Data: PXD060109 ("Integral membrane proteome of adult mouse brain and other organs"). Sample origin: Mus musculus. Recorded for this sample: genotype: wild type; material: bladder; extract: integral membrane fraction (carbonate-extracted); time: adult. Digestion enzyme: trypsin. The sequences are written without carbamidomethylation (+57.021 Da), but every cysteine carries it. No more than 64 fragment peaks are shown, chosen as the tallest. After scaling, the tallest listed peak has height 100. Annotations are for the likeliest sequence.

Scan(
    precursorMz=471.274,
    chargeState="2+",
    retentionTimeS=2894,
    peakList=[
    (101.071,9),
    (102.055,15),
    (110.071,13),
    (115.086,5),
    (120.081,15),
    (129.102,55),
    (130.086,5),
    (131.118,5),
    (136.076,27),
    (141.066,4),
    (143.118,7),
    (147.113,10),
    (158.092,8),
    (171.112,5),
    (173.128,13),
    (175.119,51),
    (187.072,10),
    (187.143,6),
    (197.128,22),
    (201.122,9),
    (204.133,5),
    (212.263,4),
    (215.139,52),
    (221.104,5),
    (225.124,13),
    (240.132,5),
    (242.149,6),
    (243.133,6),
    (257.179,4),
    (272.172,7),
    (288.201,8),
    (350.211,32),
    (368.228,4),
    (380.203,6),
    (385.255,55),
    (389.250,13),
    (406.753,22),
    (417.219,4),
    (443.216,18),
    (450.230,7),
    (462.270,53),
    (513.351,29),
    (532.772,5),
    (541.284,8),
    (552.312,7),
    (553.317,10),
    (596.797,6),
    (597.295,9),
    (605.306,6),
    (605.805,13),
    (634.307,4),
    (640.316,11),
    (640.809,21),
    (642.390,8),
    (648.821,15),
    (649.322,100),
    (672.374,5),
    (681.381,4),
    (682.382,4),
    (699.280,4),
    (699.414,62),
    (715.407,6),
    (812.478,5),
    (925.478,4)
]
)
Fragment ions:
175.119,y1
288.201,y2
385.255,y3
513.351,y4
257.179,y4++
642.390,y5
699.414,y6
350.211,y6++
406.753,y7++
243.133,b2
158.092,y1-NH3
368.228,y3-NH3
682.382,y6-NH3
225.124,b2-H2O
102.055,a1
215.139,a2
462.270,parent-H2O++
143.118,int LG-CO
171.112,int LG
187.072,int GE
Leading candidate: ELGEKPLR, firm
Molecular formula: C41H72N12O13 | Calculated mass: 940.5342 Da | Protein match: Extended synaptotagmin-1 (Esyt1, Q3U7R1) | Taxon: Mus musculus | Observed mass: 940.533 Da | Specificity: one end was not made by the enzyme